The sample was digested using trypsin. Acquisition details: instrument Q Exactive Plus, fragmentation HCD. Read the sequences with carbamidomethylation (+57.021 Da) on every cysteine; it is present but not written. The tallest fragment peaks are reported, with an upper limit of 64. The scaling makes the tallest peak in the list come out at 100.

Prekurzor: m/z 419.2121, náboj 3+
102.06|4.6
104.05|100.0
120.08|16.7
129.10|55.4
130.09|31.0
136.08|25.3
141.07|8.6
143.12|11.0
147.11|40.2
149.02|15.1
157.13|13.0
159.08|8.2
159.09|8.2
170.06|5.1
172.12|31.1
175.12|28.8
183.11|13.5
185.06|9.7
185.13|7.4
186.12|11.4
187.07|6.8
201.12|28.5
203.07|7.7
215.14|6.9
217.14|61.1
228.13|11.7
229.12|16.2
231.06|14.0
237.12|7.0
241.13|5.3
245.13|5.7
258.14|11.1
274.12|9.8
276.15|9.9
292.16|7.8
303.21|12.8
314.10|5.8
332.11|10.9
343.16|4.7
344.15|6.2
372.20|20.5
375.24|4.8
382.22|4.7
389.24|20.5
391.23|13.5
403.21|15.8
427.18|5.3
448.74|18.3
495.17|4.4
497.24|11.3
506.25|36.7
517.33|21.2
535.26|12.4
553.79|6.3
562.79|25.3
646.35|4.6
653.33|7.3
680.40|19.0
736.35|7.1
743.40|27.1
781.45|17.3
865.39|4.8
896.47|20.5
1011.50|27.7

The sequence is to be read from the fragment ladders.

Precursor m/z = 419.2121, charge = 3+, neutral mass = 1254.614 Da.

y series, read from the C-terminus, beginning at water plus a proton (19.018):
y1 147.11: +128.09 = K
y2 276.15: +129.04 = E
y3 389.24: +113.09 = L/I
y4 517.33: +128.09 = K
y5 680.40: +163.07 = Y
y6 781.45: +101.05 = T
y7 896.47: +115.02 = D
y8 1011.50: +115.03 = D
Taking the last y ion from MH+ leaves 244.12 = tentatively F + P, or L/I + M, order unknown

Putting the steps together: [gap 244.12]DDTYKLEK. This is not a full sequence. L stands for leucine or isoleucine, which have the same mass.

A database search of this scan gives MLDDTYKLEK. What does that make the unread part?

244.12 Da is ML, whose residues add up to 244.125.
The whole peptide comes to 1254.617 Da, against 1254.614 measured.

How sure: 0.99
Assigned peaks: 102.06: immonium E | 104.05: immonium M | 129.10: y1-H2O | 130.09: y1-NH3 | 136.08: immonium Y | 147.11: y1 | 201.12: internal LD-CO | 203.07: internal DD-CO | 217.14: a2 | 229.12: internal LD | 231.06: internal DD | 245.13: b2 | 258.14: y2-H2O | 276.15: y2 | 292.16: internal YK | 314.10: internal DDT-H2O | 332.11: internal DDT | 344.15: internal LDD | 382.22: y6-H2O 2+ | 389.24: y3 | 391.23: y6 2+ | 448.74: y7 2+ | 495.17: internal DDTY | 497.24: y8-H2O 2+ | 506.25: y8 2+ | 517.33: y4 | 553.79: y9-H2O 2+ | 562.79: y9 2+ | 680.40: y5 | 781.45: y6 | 896.47: y7 | 1011.50: y8